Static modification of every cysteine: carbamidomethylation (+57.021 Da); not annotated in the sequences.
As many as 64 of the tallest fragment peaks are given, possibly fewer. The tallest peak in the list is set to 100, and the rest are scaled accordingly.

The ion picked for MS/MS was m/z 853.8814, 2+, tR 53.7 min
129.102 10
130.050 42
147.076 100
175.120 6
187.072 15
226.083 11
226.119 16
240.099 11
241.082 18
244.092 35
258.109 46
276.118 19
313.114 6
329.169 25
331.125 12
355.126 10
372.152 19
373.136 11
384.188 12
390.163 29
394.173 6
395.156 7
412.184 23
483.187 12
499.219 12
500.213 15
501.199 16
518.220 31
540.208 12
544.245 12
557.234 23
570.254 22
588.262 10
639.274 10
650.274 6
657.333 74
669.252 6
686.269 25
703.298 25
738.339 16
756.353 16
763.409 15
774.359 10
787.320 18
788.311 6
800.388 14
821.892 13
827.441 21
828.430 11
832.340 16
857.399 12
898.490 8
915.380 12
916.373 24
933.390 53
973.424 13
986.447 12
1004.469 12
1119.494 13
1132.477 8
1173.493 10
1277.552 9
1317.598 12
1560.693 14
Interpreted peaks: [(147.076, "y1 +Q"), (276.118, "y2 +E"), (390.163, "y3 +N"), (518.220, "y4 +Q"), (703.298, "y6 +GQ"), (832.340, "y7 +E"), (933.390, "y8 +T"), (1119.494, "y10 +SV"), (1277.552, "y12 +SA"), (187.072, "b2 +GQ(+0.98)"), (244.092, "b3 +G"), (331.125, "b4 +S"), (588.262, "b7 +VSA"), (774.359, "b9 +SV"), (1004.469, "b11 +TE"), (1317.598, "b14 +GQQ"), (1560.693, "b16 +NE"), (130.050, "y1-NH3"), (258.109, "y2-H2O"), (372.152, "y3-H2O"), (373.136, "y3-NH3"), (500.213, "y4-H2O"), (501.199, "y4-NH3"), (686.269, "y6-NH3"), (915.380, "y8-H2O"), (916.373, "y8-NH3"), (1173.493, "y11-NH3"), (226.083, "b3-H2O"), (313.114, "b4-H2O"), (412.184, "b5-H2O"), (499.219, "b6-H2O"), (570.254, "b7-H2O"), (756.353, "b9-H2O"), (857.399, "b10-H2O"), (986.447, "b11-H2O")]
Ranked matches:
- GQ(+0.98)GSVSASVTEGQQNEQ (0.99)
PTMs: deamidation on Q2 | Formula: C66H107N21O32 | Monoisotopic mass: 1705.7391 Da | Explained intensity: 64% | From protein: Protein SEC13 homolog (SEC13, P55735) | Residues: 306-322 | Protein's organism: Homo sapiens

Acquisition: Sampled organism(s): Homo sapiens. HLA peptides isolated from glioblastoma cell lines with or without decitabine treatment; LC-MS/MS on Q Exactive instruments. The sample: material: glioblastoma cell line cells. These are HCD spectra.